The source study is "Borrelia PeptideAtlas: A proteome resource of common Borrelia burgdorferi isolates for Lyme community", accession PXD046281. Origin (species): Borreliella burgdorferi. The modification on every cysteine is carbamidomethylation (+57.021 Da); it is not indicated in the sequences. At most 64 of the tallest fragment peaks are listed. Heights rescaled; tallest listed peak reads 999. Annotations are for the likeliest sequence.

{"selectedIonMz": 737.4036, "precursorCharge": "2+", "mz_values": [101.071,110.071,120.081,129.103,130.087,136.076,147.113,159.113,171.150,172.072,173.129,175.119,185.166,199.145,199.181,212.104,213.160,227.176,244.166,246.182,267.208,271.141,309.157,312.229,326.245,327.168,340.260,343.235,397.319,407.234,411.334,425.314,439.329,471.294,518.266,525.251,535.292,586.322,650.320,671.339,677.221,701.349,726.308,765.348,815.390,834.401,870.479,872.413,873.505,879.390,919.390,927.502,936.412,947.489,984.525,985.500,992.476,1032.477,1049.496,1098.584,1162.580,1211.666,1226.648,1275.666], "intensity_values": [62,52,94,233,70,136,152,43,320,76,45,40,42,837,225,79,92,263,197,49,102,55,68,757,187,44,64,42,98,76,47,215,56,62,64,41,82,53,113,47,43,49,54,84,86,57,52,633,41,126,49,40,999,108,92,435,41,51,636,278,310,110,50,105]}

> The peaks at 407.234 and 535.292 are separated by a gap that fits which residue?
The step is 128.058; glutamine (Q) has residue mass 128.059 and matches it.

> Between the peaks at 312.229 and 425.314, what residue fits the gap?
With a residue mass of 113.084, leucine or isoleucine (L/I) matches the gap of 113.085.

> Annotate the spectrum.
101.07 is immonium Q | 129.10 is y1-H2O | 130.09 is y1-NH3 | 147.11 is y1 | 171.15 is a2 | 172.07 is int. GN | 185.17 is int. VI-CO | 199.15 is b2 | 199.18 is int. IL-CO | 213.16 is int. VI | 227.18 is int. IL | 312.23 is b3 | 326.25 is int. VIL | 340.26 is int. ILL | 343.24 is y3-CH4SO | 397.32 is a4 | 407.23 is y3 | 425.31 is b4 | 439.33 is int. VILL | 471.29 is y4-CH4SO | 518.27 is y4-NH3 | 525.25 is y9^2 | 535.29 is y4 | 586.32 is y5-CH4SO | 650.32 is y5 | 701.35 is y6-CH4SO | 765.35 is y6 | 815.39 is y7-CH4SO | 872.41 is y8-CH4SO | 879.39 is y7 | 919.39 is y8-NH3 | 936.41 is y8 | 985.50 is y9-CH4SO | 1032.48 is y9-NH3 | 1049.50 is y9 | 1098.58 is y10-CH4SO | 1162.58 is y10 | 1211.67 is y11-CH4SO | 1275.67 is y11

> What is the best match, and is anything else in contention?
* VVILLGNDDQM(ox)IK | 99%

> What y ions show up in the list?
y1, y3, y4, y5, y6, y7, y8, y9, y10 and y11.

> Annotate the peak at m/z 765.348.
The peak at m/z 765.348 is y6: the last 6 residues (DDQMIK), charge 1+.